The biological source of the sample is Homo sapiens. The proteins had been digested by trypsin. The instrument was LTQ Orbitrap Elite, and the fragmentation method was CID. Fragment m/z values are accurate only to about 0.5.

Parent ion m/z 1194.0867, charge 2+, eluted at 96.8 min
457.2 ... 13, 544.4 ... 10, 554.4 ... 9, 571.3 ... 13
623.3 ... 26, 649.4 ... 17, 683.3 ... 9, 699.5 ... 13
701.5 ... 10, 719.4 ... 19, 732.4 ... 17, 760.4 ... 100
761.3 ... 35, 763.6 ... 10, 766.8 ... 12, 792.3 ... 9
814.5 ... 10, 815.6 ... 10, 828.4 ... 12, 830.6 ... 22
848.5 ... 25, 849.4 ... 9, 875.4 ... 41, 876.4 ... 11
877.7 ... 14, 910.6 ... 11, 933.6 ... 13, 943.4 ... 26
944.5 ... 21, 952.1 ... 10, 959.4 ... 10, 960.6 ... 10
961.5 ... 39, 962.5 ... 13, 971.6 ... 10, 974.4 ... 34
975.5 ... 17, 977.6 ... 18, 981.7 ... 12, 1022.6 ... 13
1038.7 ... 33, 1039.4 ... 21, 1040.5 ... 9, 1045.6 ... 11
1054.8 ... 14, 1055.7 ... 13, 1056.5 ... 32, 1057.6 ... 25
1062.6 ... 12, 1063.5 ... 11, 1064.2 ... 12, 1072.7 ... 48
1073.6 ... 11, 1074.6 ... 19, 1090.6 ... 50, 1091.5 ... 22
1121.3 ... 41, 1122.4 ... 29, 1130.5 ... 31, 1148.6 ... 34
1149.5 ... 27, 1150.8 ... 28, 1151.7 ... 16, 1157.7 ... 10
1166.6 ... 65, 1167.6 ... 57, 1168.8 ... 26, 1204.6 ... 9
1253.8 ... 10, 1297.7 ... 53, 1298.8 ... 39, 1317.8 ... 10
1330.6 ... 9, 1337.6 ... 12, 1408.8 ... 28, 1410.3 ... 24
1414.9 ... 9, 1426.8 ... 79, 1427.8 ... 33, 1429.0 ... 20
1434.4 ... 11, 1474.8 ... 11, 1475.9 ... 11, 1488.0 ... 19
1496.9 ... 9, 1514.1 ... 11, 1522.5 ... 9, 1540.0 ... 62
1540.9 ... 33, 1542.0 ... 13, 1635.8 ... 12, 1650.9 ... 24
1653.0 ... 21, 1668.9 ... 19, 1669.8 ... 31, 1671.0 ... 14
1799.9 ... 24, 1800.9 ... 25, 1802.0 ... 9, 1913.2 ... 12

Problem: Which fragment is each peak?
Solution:
  623.3 y5
  760.4 y6 +H
  875.4 y7 +D
  974.4 y8 +V
  1297.7 y11 +IPI
  649.4 y11++
  1426.8 y12 +E
  1540.0 y13 +I
  1668.9 y14 +E
  1799.9 y15 +M
  719.4 b6
  848.5 b7 +E
  961.5 b8 +I
  1090.6 b9 +E
  1650.9 y14-H2O
  457.2 b4-H2O
  943.4 b8-H2O
  933.6 a8
  1062.6 a9
  761.3 y6 M+1
  849.4 b7 M+1
  876.4 y7 M+1
  962.5 b8 M+1
  975.5 y8 M+1
  1091.5 b9 M+1
  1298.8 y11 M+1
  1427.8 y12 M+1
  1540.9 y13 M+1
  1800.9 y15 M+1

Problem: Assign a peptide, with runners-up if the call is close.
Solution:
#1 FPETLMEIEIPIVDHSTC[Carbamidomethyl]QK (high)